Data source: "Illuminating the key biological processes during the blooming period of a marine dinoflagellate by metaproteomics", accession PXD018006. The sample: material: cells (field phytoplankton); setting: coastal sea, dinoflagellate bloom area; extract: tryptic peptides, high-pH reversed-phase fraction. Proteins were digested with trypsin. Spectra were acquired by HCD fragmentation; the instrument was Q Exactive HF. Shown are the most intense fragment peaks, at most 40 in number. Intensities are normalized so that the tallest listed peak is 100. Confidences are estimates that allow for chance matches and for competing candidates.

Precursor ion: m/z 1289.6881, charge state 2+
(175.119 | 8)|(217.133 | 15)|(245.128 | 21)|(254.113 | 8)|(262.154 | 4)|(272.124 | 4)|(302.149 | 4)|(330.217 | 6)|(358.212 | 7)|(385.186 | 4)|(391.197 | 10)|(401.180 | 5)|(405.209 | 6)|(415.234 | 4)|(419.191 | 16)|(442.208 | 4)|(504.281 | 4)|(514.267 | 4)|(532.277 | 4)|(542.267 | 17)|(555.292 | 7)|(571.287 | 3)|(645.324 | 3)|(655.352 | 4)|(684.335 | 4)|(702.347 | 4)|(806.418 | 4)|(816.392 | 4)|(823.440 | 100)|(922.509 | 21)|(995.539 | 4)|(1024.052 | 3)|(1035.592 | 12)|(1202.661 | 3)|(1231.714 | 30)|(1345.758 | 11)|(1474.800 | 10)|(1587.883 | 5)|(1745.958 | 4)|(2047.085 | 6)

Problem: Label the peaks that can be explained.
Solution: {"175.119": "y1", "217.133": "internal-PF-CO", "245.128": "internal-PF", "254.113": "b3-H2O", "272.124": "b3", "302.149": "internal-GPF", "358.212": "internal-PFI", "391.197": "a4", "401.180": "b4-H2O", "405.209": "y3", "415.234": "internal-PFIG", "419.191": "b4", "504.281": "a5", "514.267": "b5-H2O", "532.277": "b5", "542.267": "y4", "571.287": "b6-H2O", "645.324": "internal-PFGTIE", "655.352": "y5", "806.418": "y7-NH3", "823.440": "y7", "922.509": "y8", "995.539": "y18++", "1024.052": "y19++", "1035.592": "y9", "1202.661": "y22++", "1231.714": "y11", "1345.758": "y12", "1474.800": "y13", "1587.883": "y14", "1745.958": "y16", "2047.085": "y19"}

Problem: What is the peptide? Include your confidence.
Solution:
1) SSPFIGPFGTIENPVLVPAIHTER (firm, 99%)

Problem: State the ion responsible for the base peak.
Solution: It is y7 at m/z 823.440: the last 7 residues (PAIHTER), charge 1+.